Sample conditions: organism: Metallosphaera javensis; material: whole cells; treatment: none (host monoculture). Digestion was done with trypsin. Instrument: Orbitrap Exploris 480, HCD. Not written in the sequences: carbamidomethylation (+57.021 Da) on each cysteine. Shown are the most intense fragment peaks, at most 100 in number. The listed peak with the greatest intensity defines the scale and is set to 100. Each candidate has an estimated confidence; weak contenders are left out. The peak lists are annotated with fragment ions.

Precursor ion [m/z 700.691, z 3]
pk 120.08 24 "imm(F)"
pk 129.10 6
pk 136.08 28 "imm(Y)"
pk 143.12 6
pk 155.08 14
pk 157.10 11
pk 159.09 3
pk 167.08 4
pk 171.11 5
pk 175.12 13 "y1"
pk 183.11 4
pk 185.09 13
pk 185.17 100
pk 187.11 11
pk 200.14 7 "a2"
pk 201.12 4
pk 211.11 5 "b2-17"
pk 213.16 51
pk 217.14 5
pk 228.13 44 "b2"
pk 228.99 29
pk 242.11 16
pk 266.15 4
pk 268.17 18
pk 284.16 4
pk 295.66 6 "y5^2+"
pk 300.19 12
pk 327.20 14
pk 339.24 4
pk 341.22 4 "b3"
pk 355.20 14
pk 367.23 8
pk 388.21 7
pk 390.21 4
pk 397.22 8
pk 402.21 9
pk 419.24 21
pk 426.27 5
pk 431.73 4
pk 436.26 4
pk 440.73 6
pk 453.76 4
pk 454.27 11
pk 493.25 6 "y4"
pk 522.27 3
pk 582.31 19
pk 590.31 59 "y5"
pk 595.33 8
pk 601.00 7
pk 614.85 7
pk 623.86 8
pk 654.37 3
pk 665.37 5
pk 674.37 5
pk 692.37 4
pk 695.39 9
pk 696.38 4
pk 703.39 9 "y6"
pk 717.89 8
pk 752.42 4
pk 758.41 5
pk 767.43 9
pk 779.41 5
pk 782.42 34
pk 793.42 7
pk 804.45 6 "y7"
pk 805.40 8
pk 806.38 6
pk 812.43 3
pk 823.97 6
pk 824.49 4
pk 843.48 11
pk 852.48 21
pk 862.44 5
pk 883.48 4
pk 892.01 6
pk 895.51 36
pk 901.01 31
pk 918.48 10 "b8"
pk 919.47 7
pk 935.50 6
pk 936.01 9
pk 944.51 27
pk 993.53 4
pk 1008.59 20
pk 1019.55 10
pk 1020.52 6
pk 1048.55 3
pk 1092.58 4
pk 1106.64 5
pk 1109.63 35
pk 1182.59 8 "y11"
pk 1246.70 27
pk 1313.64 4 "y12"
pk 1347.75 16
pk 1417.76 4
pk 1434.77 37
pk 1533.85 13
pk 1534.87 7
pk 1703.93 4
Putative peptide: LNIPSVYMYGGTTLPGNFR (0.99)
Modifications: none; Elemental formula: C96H146N24O27S; Calculated mass: 2099.0510 Da; Backbone bonds with an ion: 9 of 18; Order not shown by the fragments: L1-N2, P4-Y7, Y9-T12, G16-F18